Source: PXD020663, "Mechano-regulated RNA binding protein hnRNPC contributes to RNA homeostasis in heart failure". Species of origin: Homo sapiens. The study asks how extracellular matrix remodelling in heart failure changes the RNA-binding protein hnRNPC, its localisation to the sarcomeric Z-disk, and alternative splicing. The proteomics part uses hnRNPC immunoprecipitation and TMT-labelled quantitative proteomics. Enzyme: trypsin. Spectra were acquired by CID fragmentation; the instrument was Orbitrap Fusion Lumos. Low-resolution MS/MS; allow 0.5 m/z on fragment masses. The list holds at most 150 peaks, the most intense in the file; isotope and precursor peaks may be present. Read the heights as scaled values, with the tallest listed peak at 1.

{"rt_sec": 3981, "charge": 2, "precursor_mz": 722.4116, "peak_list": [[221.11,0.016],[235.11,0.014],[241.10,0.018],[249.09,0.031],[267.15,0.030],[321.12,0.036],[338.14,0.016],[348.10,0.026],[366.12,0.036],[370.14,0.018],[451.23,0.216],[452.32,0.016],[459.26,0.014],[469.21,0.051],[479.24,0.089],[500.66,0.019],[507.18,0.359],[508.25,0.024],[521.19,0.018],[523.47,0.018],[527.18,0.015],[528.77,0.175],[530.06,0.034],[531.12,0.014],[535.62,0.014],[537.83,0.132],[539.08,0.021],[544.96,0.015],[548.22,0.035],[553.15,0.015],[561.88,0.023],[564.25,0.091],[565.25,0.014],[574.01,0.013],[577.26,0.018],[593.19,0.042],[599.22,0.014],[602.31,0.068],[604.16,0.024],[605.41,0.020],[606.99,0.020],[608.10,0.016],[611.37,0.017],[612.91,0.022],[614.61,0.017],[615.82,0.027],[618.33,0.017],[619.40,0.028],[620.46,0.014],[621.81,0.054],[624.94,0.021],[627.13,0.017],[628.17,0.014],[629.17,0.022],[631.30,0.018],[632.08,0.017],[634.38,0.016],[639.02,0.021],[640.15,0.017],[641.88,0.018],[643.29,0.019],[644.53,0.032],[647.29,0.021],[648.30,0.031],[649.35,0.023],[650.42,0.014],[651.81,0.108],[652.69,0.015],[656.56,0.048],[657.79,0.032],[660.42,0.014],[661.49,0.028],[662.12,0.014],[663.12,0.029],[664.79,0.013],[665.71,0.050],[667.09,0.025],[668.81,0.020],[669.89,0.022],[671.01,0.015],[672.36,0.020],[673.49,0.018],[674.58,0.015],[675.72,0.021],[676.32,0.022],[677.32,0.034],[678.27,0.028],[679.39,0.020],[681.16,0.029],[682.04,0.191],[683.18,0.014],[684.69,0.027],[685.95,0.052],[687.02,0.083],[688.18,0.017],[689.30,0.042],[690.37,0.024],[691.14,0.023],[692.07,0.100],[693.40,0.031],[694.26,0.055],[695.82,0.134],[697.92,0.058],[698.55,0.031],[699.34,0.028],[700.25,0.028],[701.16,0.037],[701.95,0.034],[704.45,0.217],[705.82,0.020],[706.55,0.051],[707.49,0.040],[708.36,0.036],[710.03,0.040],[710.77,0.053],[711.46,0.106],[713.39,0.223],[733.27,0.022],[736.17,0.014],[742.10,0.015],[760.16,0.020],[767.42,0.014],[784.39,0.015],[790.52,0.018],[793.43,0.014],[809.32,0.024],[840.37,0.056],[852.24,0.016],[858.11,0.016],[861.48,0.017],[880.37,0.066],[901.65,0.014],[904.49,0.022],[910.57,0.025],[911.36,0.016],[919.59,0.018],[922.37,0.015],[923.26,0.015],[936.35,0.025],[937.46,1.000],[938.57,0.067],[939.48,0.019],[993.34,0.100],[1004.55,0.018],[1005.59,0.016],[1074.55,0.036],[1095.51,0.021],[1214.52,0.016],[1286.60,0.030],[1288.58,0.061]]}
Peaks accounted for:
451.23	y1 +K[TMTpro]
564.25	y2 +L
711.46	y3 +F
840.37	y4 +E
937.46	y5 +P
469.21	y5 2+
1074.55	y6 +H
537.83	y6 2+
651.81	y8 2+ +VE
507.18	b4
604.16	b5 +P
733.27	b6 +E
880.37	b7 +F
993.34	b8 +L
693.40	y3-H2O
528.77	y6-H2O 2+
479.24	a4
713.39	precursor-H2O 2+
452.32	y1 M+1
508.25	b4 M+1
565.25	y2 M+1
938.57	y5 M+1
Peptide call: [Acetyl]-VVEHPEFLK[TMTpro]
Est. probability: 99%
Modifications: acetylation on the N-terminus and a TMTpro tag on K9 | Chemical formula: C62[13C]7H107N13[15N]2O18 | Precursor mass error: -0.5 ppm | Bond coverage: 7 of 8 | Order not fixed by the main ion series: V2-E3